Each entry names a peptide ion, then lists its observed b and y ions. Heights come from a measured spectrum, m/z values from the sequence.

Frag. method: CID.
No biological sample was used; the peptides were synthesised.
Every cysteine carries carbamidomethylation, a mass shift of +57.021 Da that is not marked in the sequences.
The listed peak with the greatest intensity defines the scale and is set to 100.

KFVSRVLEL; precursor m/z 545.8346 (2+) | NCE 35
231.639, 8 "b4++" | 261.145, 3 "y2" | 276.171, 8 "b2" | 374.229, 2 "y3" |
375.239, 4 "b3" | 415.766, 16 "b7++" | 462.271, 2 "b4" | 473.297, 2 "y4" |
480.287, 77 "b8++" | 481.787, 3 "y8++" | 618.372, 5 "b5" | 629.398, 5 "y5" |
716.430, 26 "y6" | 717.441, 13 "b6" | 815.499, 66 "y7" | 830.525, 16 "b7" |
959.567, 3 "b8" | 962.567, 100 "y8"

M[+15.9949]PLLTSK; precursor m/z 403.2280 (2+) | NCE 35
147.113, 15 "y1" | 234.145, 20 "y2" | 245.095, 40 "b2" | 335.193, 70 "y3" |
358.180, 40 "b3" | 448.277, 100 "y4" | 471.264, 25 "b4" | 561.361, 90 "y5" |
572.311, 10 "b5" | 658.413, 75 "y6" | 659.343, 30 "b6"

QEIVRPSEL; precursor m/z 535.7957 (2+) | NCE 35
258.108, 12 "b2" | 371.193, 6 "b3" | 407.245, 12 "y7++" | 445.229, 65 "y4" |
470.261, 35 "b4" | 601.330, 100 "y5" | 626.362, 12 "b5" | 700.399, 35 "y6" |
813.483, 18 "y7"

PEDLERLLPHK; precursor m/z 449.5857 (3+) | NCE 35
147.113, 3 "y1" | 191.116, 3 "y3++" | 227.103, 12 "b2" | 284.172, 4 "y2" |
304.200, 2 "y5++" | 342.130, 11 "b3" | 370.682, 33 "b6++" | 381.224, 10 "y3" |
382.250, 8 "y6++" | 427.224, 26 "b7++" | 455.214, 1 "b4" | 483.766, 9 "b8++" |
494.309, 17 "y4" | 503.314, 14 "y8++" | 532.293, 22 "b9++" | 560.827, 32 "y9++" |
584.256, 3 "b5" | 600.822, 100 "b10++" | 607.393, 6 "y5" | 625.349, 28 "y10++" |
740.357, 7 "b6" | 853.441, 2 "b7" | 966.525, 19 "b8"